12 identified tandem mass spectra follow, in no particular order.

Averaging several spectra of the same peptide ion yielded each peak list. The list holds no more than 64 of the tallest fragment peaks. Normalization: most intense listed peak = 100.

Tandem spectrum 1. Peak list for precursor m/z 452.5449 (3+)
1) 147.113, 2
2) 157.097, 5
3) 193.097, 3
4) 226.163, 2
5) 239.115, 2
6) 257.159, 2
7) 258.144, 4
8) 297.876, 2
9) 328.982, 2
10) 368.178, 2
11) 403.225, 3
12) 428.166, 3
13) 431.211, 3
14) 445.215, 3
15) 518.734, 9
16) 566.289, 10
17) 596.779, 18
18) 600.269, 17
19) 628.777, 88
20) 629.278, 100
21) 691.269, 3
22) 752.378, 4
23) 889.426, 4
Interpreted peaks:
  147.113 y1
  403.225 y3
  566.289 y4
  752.378 y5
  889.426 y6
  445.215 y6^2+
  518.734 y7^2+
  600.269 y8^2+
  628.777 y9^2+
  157.097 b2
  257.159 y2-H2O
  258.144 y2-NH3
  368.178 y5-NH3^2+
  596.779 y9-CH4SO^2+
  431.211 prec-CH4SO^3+
  629.278 y9^2+ isotope
Peptide call: VGYM[Oxidation]HWYQQK (confidence 0.99)
Formula: C63H86N16O16S
Backbone bonds with an ion: 8 of 9

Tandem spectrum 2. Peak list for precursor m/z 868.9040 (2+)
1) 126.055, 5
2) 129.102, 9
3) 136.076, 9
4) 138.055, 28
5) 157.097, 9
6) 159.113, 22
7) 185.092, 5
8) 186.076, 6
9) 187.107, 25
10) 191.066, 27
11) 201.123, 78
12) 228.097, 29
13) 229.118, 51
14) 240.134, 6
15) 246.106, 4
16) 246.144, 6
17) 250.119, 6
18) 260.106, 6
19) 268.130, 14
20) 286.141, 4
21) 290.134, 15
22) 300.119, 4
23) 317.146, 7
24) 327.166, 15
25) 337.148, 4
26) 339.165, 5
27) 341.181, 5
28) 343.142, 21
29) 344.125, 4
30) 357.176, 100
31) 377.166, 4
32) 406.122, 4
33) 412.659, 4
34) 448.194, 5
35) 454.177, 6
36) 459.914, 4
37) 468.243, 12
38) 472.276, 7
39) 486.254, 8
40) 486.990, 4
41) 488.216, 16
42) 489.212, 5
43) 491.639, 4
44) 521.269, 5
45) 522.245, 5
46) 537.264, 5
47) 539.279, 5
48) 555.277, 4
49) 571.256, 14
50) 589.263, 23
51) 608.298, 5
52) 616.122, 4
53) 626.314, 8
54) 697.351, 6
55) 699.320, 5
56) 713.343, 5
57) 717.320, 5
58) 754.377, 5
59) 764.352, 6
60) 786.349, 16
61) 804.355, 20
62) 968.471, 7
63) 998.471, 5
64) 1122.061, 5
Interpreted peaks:
  191.066 y2
  290.134 y3
  377.166 y4
  229.118 b2
  357.176 b3
  488.216 b4
  589.263 b5
  717.320 b6
  804.355 b7
  339.165 b3-H2O
  571.256 b5-H2O
  786.349 b7-H2O
  201.123 a2
  129.102 VG-CO internal
  157.097 VG internal
  159.113 SV-CO internal
  185.092 SP internal
  187.107 SV internal
  228.097 SAS-H2O internal
  246.106 SAS internal
  260.106 QM internal
  268.130 PST-H2O internal
  286.141 PST internal
  317.146 TQS internal
  486.254 PSTLS internal
  489.212 QMTQ internal
Peptide call: DIQMTQSPSTLSASVGD (confidence 0.99)
Formula: C70H117N19O30S
Backbone bonds with an ion: 9 of 16

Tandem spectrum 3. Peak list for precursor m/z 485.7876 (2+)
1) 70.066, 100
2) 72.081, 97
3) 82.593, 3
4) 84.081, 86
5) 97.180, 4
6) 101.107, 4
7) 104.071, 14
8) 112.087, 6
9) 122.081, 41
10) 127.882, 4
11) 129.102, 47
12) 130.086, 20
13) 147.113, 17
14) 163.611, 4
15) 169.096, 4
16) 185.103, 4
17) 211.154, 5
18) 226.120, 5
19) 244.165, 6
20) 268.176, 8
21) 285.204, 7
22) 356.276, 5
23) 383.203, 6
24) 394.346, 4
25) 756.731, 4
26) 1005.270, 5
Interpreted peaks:
  147.113 y1
  244.165 y2
  129.102 y1-H2O
  130.086 y1-NH3
  285.204 KR internal
  70.066 imm P
  72.081 imm V
  84.081 imm K-NH3
  101.107 imm K
  112.087 imm R-NH3
Peptide call: VDKRVEPK (confidence 0.90)
Formula: C42H75N13O13
Backbone bonds with an ion: 2 of 7

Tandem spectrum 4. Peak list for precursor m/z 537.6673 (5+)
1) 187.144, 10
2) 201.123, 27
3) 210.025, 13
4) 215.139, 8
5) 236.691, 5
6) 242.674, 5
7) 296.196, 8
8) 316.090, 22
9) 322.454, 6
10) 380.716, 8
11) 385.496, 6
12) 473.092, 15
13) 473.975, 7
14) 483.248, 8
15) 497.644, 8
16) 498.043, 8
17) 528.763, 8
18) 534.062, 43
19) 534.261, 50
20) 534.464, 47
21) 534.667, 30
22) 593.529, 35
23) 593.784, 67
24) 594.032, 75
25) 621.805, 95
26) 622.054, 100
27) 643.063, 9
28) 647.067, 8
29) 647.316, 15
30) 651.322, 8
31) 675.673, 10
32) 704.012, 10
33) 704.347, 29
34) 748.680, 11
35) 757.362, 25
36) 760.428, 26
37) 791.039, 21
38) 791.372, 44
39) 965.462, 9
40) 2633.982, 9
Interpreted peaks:
  651.322 y16^3+
  704.012 y18^3+
  791.039 y20^3+
  497.644 y21^5+
  201.123 b2
  757.362 b14^2+
  296.196 b3-H2O
  534.062 prec-H2O^5+
  534.261 prec-NH3^5+
  534.464 prec-NH3^5+ isotope
  534.667 prec-NH3^5+ 2nd isotope
  791.372 y20^3+ isotope
Peptide call: VTITC[Carbamidomethyl]SASSRVGYMHWYQQKPGK (confidence 0.90)
Formula: C118H182N34O34S2
Backbone bonds with an ion: 5 of 22

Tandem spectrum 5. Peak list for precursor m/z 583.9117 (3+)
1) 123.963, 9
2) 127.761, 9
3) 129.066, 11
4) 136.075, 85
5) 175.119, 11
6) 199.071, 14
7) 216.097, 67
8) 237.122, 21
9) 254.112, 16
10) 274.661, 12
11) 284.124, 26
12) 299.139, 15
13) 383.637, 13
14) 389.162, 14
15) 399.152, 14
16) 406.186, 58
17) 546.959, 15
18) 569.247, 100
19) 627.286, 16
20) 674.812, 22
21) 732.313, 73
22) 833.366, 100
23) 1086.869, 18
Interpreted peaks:
  175.119 y1
  406.186 y3
  569.247 y4
  732.313 y5
  833.366 y6
  216.097 b2
  389.162 y3-NH3
  199.071 b2-NH3
  284.124 DPA internal
  399.152 DPAD internal
  136.075 imm Y
Peptide call: TNMDPADTATYYC[Carbamidomethyl]AR (confidence 0.90)
Formula: C72H108N20O27S2
Backbone bonds with an ion: 6 of 14

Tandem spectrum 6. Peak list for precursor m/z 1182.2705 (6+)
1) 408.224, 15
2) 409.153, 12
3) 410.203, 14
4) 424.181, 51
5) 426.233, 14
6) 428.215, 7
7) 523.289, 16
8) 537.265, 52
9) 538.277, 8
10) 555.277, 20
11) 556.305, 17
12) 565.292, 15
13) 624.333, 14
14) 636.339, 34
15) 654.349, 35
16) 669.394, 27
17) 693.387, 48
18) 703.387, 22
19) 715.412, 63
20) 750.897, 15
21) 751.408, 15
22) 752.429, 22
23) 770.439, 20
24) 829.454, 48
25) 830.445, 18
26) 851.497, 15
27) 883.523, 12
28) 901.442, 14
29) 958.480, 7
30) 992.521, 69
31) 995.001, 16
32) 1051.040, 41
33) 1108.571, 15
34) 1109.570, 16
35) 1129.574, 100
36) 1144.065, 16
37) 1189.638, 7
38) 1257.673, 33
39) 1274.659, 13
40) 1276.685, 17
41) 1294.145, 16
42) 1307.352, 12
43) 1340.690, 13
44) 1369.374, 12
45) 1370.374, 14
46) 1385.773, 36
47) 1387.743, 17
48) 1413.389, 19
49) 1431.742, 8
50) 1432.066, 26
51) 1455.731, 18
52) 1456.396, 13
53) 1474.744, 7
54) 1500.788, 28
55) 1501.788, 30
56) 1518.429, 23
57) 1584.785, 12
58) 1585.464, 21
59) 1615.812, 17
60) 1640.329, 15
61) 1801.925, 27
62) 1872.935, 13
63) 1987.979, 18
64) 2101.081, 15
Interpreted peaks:
  715.412 y6
  829.454 y7
  992.521 y8
  1129.574 y9
  565.292 y9^2+
  1257.673 y10
  1385.773 y11
  693.387 y11^2+
  1500.788 y12
  750.897 y12^2+
  1615.812 y13
  1801.925 y14
  901.442 y14^2+
  1987.979 y15
  2101.081 y16
  1051.040 y16^2+
  1144.065 y18^2+
  1431.742 y36^3+
  1584.785 y41^3+
  555.277 b6
  654.349 b7
  1501.788 b43^3+
  424.181 b5-H2O
  537.265 b6-H2O
  636.339 b7-H2O
  703.387 b14-H2O^2+
  409.153 C[Carbamidomethyl]TF internal
  428.215 PTQT internal
  538.277 b6-H2O isotope
  751.408 y12^2+ isotope
  830.445 y7 isotope
  1432.066 y36^3+ isotope
Peptide call: ESGPALVKPTQTLTLTC[Carbamidomethyl]TFSGFSLSTAGMSVGWIRQPPGKALEWLADIWWDDKKHYNPSLKDR (confidence 0.90)
Formula: C322H492N84O93S2
Backbone bonds with an ion: 17 of 62

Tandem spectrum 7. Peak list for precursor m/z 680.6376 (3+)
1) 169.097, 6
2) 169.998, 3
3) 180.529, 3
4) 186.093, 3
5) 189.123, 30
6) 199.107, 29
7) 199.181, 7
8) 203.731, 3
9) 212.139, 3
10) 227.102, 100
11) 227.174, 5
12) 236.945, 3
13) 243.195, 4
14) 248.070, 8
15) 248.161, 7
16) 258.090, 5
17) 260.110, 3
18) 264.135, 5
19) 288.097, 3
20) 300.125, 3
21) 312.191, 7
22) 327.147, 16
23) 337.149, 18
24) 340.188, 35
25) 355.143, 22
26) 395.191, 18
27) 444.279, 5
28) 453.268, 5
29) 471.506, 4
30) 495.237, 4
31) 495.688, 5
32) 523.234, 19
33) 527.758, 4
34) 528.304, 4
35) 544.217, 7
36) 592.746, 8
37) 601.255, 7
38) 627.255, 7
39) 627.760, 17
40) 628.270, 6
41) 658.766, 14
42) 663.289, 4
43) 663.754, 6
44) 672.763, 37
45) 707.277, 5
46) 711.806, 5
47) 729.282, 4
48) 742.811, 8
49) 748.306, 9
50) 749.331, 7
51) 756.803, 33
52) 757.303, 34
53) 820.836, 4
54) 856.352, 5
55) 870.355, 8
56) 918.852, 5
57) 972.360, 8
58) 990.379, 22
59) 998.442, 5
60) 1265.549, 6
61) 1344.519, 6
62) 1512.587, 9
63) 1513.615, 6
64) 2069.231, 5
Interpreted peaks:
  189.123 y2
  528.304 y5
  248.070 b2
  990.379 b8
  495.688 b8^2+
  544.217 b9^2+
  592.746 b10^2+
  1344.519 b11
  672.763 b11^2+
  1512.587 b13
  756.803 b13^2+
  972.360 b8-H2O
  663.754 b11-H2O^2+
  340.188 PEL internal
  355.143 C[Carbamidomethyl]PP internal
  395.191 PAPE internal
  453.268 PELL internal
  523.234 PPC[Carbamidomethyl]PA internal
  757.303 b13^2+ isotope
  1513.615 b13 isotope
Peptide call: SC[Carbamidomethyl]DKTHTC[Carbamidomethyl]PPC[Carbamidomethyl]PAPELLG (confidence 0.90)
Formula: C84H134N24O29S3
Backbone bonds with an ion: 7 of 17

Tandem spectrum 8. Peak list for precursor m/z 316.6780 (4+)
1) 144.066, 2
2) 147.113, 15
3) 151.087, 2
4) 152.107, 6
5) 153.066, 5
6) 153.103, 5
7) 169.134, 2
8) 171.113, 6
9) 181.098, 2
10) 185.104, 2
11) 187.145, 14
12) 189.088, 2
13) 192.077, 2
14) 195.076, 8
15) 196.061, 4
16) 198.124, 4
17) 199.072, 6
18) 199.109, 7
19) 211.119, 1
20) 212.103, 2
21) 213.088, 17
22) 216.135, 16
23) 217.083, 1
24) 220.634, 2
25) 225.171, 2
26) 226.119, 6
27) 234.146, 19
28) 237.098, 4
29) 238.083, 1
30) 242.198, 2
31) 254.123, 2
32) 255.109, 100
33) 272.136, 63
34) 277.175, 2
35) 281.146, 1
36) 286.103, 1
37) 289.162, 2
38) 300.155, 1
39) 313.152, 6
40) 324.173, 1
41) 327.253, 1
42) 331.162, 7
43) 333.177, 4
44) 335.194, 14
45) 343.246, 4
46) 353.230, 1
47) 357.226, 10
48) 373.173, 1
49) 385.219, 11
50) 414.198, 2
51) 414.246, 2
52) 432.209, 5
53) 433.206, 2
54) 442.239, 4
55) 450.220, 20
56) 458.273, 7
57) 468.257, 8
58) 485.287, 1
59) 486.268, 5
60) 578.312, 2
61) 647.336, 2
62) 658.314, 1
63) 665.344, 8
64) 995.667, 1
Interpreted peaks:
  147.113 y1
  234.146 y2
  335.194 y3
  450.220 y4
  578.312 y5
  665.344 y6
  333.177 y6^2+
  272.136 b2
  385.219 b3
  486.268 b4
  216.135 y2-H2O
  432.209 y4-H2O
  281.146 y5-NH3^2+
  647.336 y6-H2O
  324.173 y6-H2O^2+
  254.123 b2-H2O
  255.109 b2-NH3
  468.257 b4-H2O
  357.226 a3
  458.273 a4
  189.088 TS internal
  199.072 DT-H2O internal
  217.083 DT internal
  313.152 SKD-H2O internal
  331.162 SKD internal
  433.206 y4-H2O isotope
Peptide call: DRLTISKDTSK (confidence 0.99)
Formula: C52H94N16O20
Backbone bonds with an ion: 9 of 10

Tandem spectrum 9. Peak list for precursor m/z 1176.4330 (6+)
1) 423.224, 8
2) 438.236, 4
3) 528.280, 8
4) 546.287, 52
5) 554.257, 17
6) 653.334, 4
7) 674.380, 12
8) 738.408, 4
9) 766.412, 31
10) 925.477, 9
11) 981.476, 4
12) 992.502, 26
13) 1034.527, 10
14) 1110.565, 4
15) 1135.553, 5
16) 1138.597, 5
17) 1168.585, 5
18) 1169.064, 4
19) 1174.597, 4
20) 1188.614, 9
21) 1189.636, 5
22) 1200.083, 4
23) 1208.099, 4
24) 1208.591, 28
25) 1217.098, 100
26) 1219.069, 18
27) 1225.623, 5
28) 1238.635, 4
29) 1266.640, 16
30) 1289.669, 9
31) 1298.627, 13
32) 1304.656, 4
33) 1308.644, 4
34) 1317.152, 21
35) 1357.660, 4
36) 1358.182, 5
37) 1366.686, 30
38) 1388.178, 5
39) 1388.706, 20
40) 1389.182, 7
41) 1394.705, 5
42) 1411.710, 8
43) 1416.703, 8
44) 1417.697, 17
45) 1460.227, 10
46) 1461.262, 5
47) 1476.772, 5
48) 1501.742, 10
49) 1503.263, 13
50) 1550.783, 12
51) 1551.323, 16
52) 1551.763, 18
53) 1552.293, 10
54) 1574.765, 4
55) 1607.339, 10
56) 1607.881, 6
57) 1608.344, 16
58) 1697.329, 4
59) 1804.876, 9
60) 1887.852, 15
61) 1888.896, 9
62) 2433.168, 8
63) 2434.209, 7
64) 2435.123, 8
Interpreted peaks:
  546.287 y5
  674.380 y6
  925.477 y8
  1138.597 y10
  1298.627 y11
  1411.710 y12
  1574.765 y13
  981.476 y17^2+
  1168.585 y21^2+
  2433.168 y22
  1217.098 y22^2+
  1266.640 y23^2+
  1317.152 y24^2+
  1366.686 y25^2+
  1503.263 y28^2+
  766.412 b6
  992.502 b8
  1188.614 b10
  1289.669 b11
  1388.706 b12
  738.408 b13^2+
  1550.783 b29^2+
  1607.339 b30^2+
  528.280 y5-H2O
  1394.705 y12-NH3
  1887.852 y16-NH3
  1208.099 y22-H2O^2+
  1208.591 y22-NH3^2+
  1308.644 y24-NH3^2+
  1357.660 y25-H2O^2+
  1358.182 y25-NH3^2+
  1551.323 y29-NH3^2+
  1804.876 y34-NH3^2+
  423.224 b7-H2O^2+
  554.257 KDYF internal
  1189.636 b10 isotope
  2434.209 y22 isotope
Peptide call: LVKDYFPEPVTVSWNSGALTSGVHTFPAVLQSSGLYSLSSVVTVPSSSLGTQTYIC[Carbamidomethyl]NVNHKPSNTK (confidence 0.90)
Formula: C316H491N81O100S
Backbone bonds with an ion: 22 of 65

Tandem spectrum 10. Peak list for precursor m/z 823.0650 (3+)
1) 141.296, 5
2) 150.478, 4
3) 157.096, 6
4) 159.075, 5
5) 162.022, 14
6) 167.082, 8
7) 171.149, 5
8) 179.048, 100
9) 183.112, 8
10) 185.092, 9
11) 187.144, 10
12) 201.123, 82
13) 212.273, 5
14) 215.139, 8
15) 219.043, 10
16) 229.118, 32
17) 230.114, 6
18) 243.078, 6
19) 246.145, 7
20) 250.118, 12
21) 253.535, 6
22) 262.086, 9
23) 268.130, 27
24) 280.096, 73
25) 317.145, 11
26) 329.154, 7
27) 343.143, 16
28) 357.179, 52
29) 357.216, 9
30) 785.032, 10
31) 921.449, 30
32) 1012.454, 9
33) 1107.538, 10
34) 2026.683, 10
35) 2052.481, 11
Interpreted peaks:
  179.048 y1
  280.096 y2
  921.449 y8
  1107.538 y10
  229.118 b2
  357.179 b3
  262.086 y2-H2O
  201.123 a2
  157.096 VG internal
  159.075 SA internal
  167.082 SP-H2O internal
  185.092 SP internal
  187.144 TL-CO internal
  215.139 TL internal
  230.114 TQ internal
  317.145 TQS internal
  329.154 GDR internal
Peptide call: DIQMTQSPSTLSASVGDRVTITC[Carbamidomethyl] (confidence 0.90)
Formula: C100H171N29O39S2
Backbone bonds with an ion: 6 of 22

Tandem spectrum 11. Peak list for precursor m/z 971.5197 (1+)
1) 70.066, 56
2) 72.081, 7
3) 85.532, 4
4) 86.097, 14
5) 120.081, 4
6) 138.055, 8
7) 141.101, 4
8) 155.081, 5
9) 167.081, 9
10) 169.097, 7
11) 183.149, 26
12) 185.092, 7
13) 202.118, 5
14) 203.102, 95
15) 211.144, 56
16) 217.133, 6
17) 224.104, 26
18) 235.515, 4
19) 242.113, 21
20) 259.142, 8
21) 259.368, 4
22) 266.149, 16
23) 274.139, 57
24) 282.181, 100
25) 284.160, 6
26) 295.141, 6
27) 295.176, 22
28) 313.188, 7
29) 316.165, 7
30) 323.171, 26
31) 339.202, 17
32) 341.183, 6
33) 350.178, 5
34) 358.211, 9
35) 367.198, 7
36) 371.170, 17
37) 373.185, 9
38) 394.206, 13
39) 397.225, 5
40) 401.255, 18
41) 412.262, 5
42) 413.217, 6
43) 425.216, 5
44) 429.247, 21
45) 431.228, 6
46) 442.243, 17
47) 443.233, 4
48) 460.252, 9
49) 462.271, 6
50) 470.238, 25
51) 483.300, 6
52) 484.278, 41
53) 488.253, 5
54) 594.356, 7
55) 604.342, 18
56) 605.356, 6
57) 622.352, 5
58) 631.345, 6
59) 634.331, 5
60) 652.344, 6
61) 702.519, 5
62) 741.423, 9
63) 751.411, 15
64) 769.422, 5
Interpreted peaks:
  203.102 y2
  274.139 y3
  484.278 y5
  631.345 y6
  155.081 b2
  242.113 b3
  341.183 b4
  488.253 b5
  769.422 b8
  185.092 y2-H2O
  470.238 b5-H2O
  751.411 b8-H2O
  313.188 a4
  460.252 a5
  741.423 a8
  266.149 PSV-H2O internal
  282.181 PLA internal
  284.160 PSV internal
  358.211 FPL internal
  429.247 FPLA internal
  431.228 PSVF internal
  70.066 imm P
  72.081 imm V
  86.097 imm L/I
  120.081 imm F
Peptide call: GPSVFPLAPS (confidence 0.99)
Formula: C46H70N10O13
Backbone bonds with an ion: 6 of 9

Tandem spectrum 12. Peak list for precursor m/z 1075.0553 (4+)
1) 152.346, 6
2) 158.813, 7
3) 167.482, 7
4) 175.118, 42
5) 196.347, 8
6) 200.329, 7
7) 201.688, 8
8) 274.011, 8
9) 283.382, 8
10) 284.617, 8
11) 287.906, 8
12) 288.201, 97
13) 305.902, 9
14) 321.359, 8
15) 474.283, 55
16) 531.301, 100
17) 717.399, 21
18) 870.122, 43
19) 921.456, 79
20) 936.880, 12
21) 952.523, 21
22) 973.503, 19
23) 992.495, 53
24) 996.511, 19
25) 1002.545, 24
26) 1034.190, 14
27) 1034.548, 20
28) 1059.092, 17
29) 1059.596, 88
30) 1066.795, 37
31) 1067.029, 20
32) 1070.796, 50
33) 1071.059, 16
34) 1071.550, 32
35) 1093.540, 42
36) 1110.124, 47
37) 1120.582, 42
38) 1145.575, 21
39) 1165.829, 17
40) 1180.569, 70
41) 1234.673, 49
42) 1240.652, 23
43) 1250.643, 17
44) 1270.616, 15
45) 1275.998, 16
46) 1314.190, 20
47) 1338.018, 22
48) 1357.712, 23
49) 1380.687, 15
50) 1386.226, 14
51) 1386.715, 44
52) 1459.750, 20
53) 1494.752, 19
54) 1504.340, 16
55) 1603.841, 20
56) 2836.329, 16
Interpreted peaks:
  175.118 y1
  288.201 y2
  474.283 y3
  531.301 y4
  717.399 y6
  921.456 y8
  992.495 y9
  1093.540 y10
  1180.569 y11
  1380.687 y13
  1234.673 b12
  1002.545 b19^2+
  1059.092 b20^2+
  1070.796 prec-NH3^4+
  1071.059 prec-NH3^4+ isotope
Peptide call: Q[Gln->pyro-Glu]VTLRESGPALVKPTQTLTLTC[Carbamidomethyl]TFSGFSLSTAGM[Oxidation]SVGWIR (confidence 0.90)
Formula: C190H306N50O59S2
Backbone bonds with an ion: 13 of 39

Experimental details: Ions fragmented via HCD.